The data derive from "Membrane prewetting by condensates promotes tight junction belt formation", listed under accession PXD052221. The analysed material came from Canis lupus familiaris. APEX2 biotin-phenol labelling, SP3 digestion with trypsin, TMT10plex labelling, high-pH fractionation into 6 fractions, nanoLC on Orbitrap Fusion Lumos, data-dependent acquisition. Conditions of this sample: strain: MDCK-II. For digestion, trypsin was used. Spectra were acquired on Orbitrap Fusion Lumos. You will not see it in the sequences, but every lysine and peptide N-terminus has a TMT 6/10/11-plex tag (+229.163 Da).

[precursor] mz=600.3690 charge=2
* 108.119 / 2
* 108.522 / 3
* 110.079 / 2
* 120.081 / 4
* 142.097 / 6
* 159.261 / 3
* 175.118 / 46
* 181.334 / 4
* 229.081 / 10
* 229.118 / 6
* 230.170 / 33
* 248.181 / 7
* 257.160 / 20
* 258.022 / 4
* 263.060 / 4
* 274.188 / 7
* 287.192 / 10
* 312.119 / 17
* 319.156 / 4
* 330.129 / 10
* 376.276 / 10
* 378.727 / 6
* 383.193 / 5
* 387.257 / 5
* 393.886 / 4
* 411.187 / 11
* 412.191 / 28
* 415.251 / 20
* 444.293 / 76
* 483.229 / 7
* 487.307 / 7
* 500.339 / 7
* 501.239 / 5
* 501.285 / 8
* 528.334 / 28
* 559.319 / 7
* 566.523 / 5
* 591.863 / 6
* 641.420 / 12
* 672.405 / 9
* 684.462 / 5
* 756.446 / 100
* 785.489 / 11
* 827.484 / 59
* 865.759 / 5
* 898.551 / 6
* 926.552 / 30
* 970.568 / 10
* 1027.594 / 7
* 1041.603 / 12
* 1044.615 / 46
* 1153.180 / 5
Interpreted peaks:
175.118 y1+
274.188 y2+
444.293 y4+
559.319 y5+
672.405 y6+
785.489 y7+
287.192 b1+
415.251 b2+
528.334 b3+
641.420 b4+
756.446 b5+
827.484 b6+
926.552 b7+
257.160 y2-NH3+
387.257 a2+
500.339 a3+
898.551 a7+
229.118 int LD
230.170 cleaved tag
Interpretation: GQILDAVVR (confidence 99%)
Elemental formula: C50[13C]4H95N14[15N]O15
Calculated mass: 1198.7237 Da
Matched intensity: 64%
Bond coverage: 8 of 8